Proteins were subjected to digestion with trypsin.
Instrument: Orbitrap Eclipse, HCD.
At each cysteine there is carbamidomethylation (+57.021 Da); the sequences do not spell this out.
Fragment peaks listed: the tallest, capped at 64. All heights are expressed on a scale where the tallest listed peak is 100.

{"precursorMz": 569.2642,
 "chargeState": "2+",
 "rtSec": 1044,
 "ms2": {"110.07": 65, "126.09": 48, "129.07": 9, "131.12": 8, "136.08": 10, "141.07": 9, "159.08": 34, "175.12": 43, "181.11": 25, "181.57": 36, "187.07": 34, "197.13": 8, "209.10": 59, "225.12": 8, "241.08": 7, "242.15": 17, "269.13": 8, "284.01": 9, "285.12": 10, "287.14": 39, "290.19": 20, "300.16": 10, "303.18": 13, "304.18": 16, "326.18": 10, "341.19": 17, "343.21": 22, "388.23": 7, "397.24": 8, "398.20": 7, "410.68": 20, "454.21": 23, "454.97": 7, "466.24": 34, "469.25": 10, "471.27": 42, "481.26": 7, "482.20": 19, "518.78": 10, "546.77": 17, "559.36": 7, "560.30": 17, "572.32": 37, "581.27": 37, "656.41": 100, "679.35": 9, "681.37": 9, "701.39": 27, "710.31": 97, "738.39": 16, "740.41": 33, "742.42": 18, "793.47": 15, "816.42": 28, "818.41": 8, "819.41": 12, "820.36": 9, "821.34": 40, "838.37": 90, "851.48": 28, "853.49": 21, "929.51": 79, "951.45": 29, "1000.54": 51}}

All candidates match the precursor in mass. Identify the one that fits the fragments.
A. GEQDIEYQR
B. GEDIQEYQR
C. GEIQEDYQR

Candidate C: GEIQEDYQR.

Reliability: 0.99
Peak annotations: 136.08 -> Imm-Y, 159.08 -> a2, 175.12 -> y1, 187.07 -> b2, 300.16 -> b3, 303.18 -> y2, 410.68 -> y6-18^2, 466.24 -> y3, 581.27 -> y4, 710.31 -> y5, 820.36 -> y6-18, 821.34 -> y6-17, 838.37 -> y6, 951.45 -> y7